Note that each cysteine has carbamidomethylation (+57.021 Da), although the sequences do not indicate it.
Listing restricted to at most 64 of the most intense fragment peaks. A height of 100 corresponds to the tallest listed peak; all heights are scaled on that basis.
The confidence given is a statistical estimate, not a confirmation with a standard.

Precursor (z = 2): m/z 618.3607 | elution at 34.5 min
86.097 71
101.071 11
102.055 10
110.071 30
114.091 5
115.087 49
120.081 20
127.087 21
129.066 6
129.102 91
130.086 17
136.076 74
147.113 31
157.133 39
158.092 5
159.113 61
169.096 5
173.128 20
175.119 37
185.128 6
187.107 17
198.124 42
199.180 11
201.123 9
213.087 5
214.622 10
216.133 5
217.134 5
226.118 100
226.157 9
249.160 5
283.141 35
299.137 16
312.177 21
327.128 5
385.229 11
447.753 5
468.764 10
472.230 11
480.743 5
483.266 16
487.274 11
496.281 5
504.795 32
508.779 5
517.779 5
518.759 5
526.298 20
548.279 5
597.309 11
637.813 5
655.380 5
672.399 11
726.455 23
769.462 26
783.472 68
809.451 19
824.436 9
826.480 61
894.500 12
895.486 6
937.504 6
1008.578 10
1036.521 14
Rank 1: AIPQGPPASK[Carbamyl]VK (low, 40%)
Measured neutral mass: 1234.707 Da
Peaks accounted for: 86.097 -> immonium L/I, 101.071 -> immonium Q, 129.102 -> y1-H2O, 130.086 -> y1-NH3, 147.113 -> y1, 157.133 -> a2, 185.128 -> b2, 283.141 -> int PQG, 385.229 -> y7++, 468.764 -> y9-H2O++, 517.779 -> y10-NH3++, 526.298 -> y10++, 548.279 -> int PQGPPA, 655.380 -> y6-NH3, 672.399 -> y6, 769.462 -> y7, 809.451 -> y8-NH3, 826.480 -> y8, 937.504 -> y9-NH3

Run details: The biological material was derived from Dreissena polymorpha. The protein sample was treated with trypsin for digestion. Run on Q Exactive HF.